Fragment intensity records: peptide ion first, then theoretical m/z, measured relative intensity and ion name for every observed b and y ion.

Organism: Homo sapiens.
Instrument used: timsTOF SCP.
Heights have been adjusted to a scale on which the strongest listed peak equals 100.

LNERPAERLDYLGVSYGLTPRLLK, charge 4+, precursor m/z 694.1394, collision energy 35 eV
483.759	6	b8++
513.278	8	b4+
597.815	62	b10++
610.331	59	b5+
626.435	21	y5+
679.347	100	b11++
727.482	60	y6+
813.934	7	b14++
840.567	41	y7+
857.450	73	b15++
897.588	39	y8+
938.981	75	b16++
967.492	56	b17++

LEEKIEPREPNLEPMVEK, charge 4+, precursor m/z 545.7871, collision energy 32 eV
243.134	70	b2+
276.155	39	y2+
302.162	83	y5++
375.224	37	y3+
480.247	36	y8++
500.271	30	b4+
506.264	44	y4+
603.317	100	y5+
613.356	63	b5+
668.349	100	b11++
724.891	41	b12++
732.360	31	y6+
742.398	29	b6+
789.412	38	b13++
839.451	18	b7+
840.935	58	y14++
904.982	44	y15++
1335.690	30	b11+

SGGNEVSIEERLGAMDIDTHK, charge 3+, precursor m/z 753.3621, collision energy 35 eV
284.172	27	y2+
316.125	76	b4+
385.219	22	y3+
445.168	100	b5+
500.246	34	y4+
544.236	69	b6+
613.330	57	y5+
628.824	72	y11++
664.826	54	b13++
693.346	66	y12++
700.344	62	b14++
728.357	23	y6+
757.867	60	y13++
765.865	54	b15++
814.409	73	y14++
857.925	91	y15++
859.398	99	y7+
907.459	55	y16++
930.435	41	y8+
971.981	64	y17++
1056.487	60	b20++

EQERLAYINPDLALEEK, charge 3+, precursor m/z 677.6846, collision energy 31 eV
258.108	29	b2+
364.190	24	b6++
405.198	26	y3+
445.722	73	b7++
457.745	100	y8++
502.264	38	b8++
514.767	38	y9++
518.282	28	y4+
543.252	14	b4+
559.285	63	b9++
571.309	19	y10++
589.319	29	y5+
656.336	24	b5+
665.325	30	b11++
702.403	37	y6+
721.867	28	b12++
727.373	17	b6+
817.430	41	y7+
878.449	2	b15++
887.473	28	y15++
890.437	75	b7+
914.483	97	y8+
951.502	16	y16++
1003.521	44	b8+
1028.526	9	y9+
1117.564	12	b9+
1141.610	22	y10+

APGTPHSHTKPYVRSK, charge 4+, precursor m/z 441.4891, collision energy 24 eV
375.219	28	y6++
390.246	21	y3+
424.219	100	b5+
489.314	23	y4+
561.278	28	b6+
601.836	3	y10++
652.378	17	y5+
670.365	34	y11++
687.352	11	b13++
749.430	34	y6+
877.525	12	y7+

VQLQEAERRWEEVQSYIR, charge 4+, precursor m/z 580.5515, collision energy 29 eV
341.218	57	b3+
451.266	21	y3+
538.298	93	y4+
605.299	33	y9++
666.357	37	y5+
765.425	100	y6+
1209.590	50	y9+

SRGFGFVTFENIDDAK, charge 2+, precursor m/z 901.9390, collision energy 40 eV
333.177	100	y3+
448.204	44	y4+
652.320	46	b6+
675.331	61	y6+
751.389	40	b7+
852.436	77	b8+
1052.490	19	y9+
1128.547	64	b10+
1242.590	9	b11+

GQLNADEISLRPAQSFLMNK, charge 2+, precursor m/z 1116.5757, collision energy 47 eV
261.156	65	y2+
484.251	91	b5+
505.280	89	y4+
599.278	48	b6+
652.349	98	y5+
739.381	79	y6+
938.476	100	y8+
1191.630	87	y10+